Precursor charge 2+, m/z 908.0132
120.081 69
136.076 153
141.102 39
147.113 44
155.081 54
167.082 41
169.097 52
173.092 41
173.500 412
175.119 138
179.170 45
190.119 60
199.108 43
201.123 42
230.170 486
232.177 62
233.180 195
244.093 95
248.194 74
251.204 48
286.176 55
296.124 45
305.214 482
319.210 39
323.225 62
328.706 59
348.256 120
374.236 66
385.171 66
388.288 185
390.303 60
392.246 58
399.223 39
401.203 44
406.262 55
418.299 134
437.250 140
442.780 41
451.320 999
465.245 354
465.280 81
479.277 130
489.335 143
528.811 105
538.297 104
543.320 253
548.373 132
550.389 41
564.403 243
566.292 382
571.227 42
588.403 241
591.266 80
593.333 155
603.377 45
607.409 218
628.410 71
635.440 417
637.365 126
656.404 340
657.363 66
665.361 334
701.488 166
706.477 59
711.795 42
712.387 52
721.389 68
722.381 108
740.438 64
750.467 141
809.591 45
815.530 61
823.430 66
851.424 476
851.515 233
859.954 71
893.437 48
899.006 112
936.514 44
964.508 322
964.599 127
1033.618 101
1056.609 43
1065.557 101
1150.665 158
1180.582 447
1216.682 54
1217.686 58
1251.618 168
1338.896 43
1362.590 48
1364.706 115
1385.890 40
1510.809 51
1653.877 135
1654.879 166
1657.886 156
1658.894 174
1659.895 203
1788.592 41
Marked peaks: 451.320 y1, 564.403 y2, 635.440 y3, 750.467 y4, 851.515 y5, 964.599 y6, 1150.665 y8, 465.245 b1, 566.292 b2, 665.361 b3, 722.381 b4, 851.424 b5, 964.508 b6, 1065.557 b7, 1180.582 b8, 1251.618 b9, 1364.706 b10, 437.250 a1, 538.297 a2, 637.365 a3, 823.430 a5, 936.514 a6, 899.006 precursor-18(2+), 201.123 internal TV, 399.223 internal VGEI, 401.203 internal GEIT, 305.214 cleaved tag
Peptide: (tmtpro)-C(cam)TVGEITDALK(tmtpro)
Match confidence: 0.99
Modified residues: a TMTpro tag on the N-terminus, carbamidomethylation on C1 and a TMTpro tag on K11; Molecular formula: C66[13C]14H137N15[15N]4O25S; Calculated mass: 1814.0105 Da; Precursor mass error: +0.8 ppm; Intensity explained: 46%; Protein's organism: Rattus norvegicus; Precursor neutral mass: 1814.012 Da

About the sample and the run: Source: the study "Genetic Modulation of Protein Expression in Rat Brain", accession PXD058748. The sample was obtained from Rattus norvegicus. Enzyme: trypsin. MS/MS on Orbitrap Fusion, fragmentation by HCD.